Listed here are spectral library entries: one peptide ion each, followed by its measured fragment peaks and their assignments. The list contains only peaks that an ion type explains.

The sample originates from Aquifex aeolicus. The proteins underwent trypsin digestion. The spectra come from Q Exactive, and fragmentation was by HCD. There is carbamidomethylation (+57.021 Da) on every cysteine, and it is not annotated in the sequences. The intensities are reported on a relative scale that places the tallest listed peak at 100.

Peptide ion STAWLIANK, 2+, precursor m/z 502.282
159.091:91 [immonium W]
161.092:55 [a2+]
171.076:100 [b2-H2O+]
189.087:49 [b2+]
242.113:65 [b3-H2O+]
244.128:25 [y2-NH3+]
261.155:71 [y2+]
332.192:73 [y3+]
371.205:61 [internal-AWL]
445.276:73 [y4+]
558.360:93 [y5+]
744.440:72 [y6+]
815.481:83 [y7+]
Reliability: very high

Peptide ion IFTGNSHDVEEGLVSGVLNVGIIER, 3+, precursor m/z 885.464
171.112:7 [internal-GL]
175.119:17 [y1+]
185.165:6 [internal-LV-CO]
187.107:7 [internal-VS]
213.159:6 [internal-LV]
228.134:6 [internal-LN]
233.165:17 [a2+]
244.129:13 [internal-VSG]
261.159:15 [b2+]
304.161:9 [y2+]
417.246:17 [y3+]
530.330:12 [y4+]
587.350:70 [y5+]
634.779:13 [b12-H2O++]
643.784:43 [b12++]
686.422:21 [y6+]
700.326:17 [b13++]
800.461:71 [y7+]
872.393:6 [b8+]
913.546:81 [y8+]
971.456:13 [b9+]
1012.617:17 [y9+]
1069.636:57 [y10+]
1100.503:13 [b10+]
1156.668:100 [y11+]
1229.541:11 [b11+]
1255.740:23 [y12+]
1286.563:54 [b12+]
1371.648:8 [a13+]
1399.649:41 [b13+]
1498.719:16 [b14+]
Reliability: very high

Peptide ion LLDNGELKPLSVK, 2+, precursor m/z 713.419
199.180:80 [a2+]
227.175:33 [b2+]
230.076:8 [internal-DN]
246.182:10 [y2+]
287.097:7 [internal-DNG]
333.213:21 [y3+]
342.203:20 [b3+]
397.242:8 [internal-PLSV]
416.142:7 [internal-DNGE]
525.344:9 [y5-H2O+]
534.307:7 [y10-NH3++]
542.820:32 [y10++]
543.350:100 [y5+]
600.337:52 [y11++]
625.285:14 [b6-NH3+]
642.308:7 [b6+]
648.365:8 [y12-NH3++]
656.877:33 [y12++]
671.443:23 [y6+]
704.412:9 [parent-H2O++]
704.909:21 [parent-NH3++]
755.398:5 [b7+]
784.529:30 [y7+]
913.580:11 [y8+]
970.596:34 [y9+]
1084.635:26 [y10+]
1180.651:6 [b11+]
1181.658:10 [y11-H2O+]
1182.642:18 [y11-NH3+]
1199.664:60 [y11+]
Reliability: very high